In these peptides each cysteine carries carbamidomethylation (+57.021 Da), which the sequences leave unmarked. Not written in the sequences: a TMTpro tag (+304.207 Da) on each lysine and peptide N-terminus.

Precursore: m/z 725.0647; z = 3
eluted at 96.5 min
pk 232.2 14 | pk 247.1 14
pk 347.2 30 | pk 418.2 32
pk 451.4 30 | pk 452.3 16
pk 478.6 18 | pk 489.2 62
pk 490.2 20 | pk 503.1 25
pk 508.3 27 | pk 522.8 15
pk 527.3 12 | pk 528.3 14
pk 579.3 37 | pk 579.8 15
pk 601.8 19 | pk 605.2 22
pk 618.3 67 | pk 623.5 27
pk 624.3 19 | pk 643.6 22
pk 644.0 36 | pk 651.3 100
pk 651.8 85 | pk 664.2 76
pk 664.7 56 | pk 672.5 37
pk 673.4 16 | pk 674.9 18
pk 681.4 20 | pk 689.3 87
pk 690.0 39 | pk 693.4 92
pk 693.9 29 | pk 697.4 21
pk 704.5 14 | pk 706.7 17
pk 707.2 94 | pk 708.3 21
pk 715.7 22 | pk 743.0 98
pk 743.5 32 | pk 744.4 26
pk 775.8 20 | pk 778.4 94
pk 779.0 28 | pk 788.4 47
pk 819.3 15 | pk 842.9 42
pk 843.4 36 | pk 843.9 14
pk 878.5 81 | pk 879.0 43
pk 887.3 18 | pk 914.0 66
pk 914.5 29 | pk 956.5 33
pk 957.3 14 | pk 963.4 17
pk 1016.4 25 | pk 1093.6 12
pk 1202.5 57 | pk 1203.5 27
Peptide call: AILAAGQDIEVVAEAADGR, probability 0.99
PTMs: only the fixed ones
Elemental formula: C87[13C]7H158N24[15N]2O32
Calculated mass: 2172.1711 Da
Error: +0.5 ppm
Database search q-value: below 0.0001
Protein match: DNA-binding response regulator, LuxR family (KY5_4506, A0A291QDG4)
Position in protein: 25-43
Ion assignments: 743.0 = b(12)^2; 778.4 = b(13)^2; 693.4 = b(11)^2; 689.3 = y(7); 878.5 = b(15)^2; 618.3 = y(6); 914.0 = b(16)^2; 489.2 = y(5); 788.4 = y(8); 842.9 = y(17)^2 or b(14)^2; 579.3 = b(9)^2; 644.0 = b(10)^2; 418.2 = y(4); 347.2 = y(3); 1016.4 = y(10); 715.7 = y(14)^2; 490.2 = y(5) 13C; 232.2 = y(2)

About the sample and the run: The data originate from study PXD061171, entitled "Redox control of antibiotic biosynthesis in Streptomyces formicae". Material from Streptomyces formicae was analysed. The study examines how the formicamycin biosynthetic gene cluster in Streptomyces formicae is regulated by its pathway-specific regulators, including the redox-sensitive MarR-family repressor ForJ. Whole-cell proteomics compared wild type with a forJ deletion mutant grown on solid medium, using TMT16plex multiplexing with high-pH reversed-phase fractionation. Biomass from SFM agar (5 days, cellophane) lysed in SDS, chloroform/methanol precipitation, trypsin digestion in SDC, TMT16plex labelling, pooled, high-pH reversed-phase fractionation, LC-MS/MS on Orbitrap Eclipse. Sample conditions: material: whole-cell biomass; medium: SFM agar; time: 5 days growth. Proteolysis was carried out with trypsin. The measurements used Orbitrap Eclipse as the mass spectrometer and CID for fragmentation. Fragment m/z values are accurate only to about 0.5.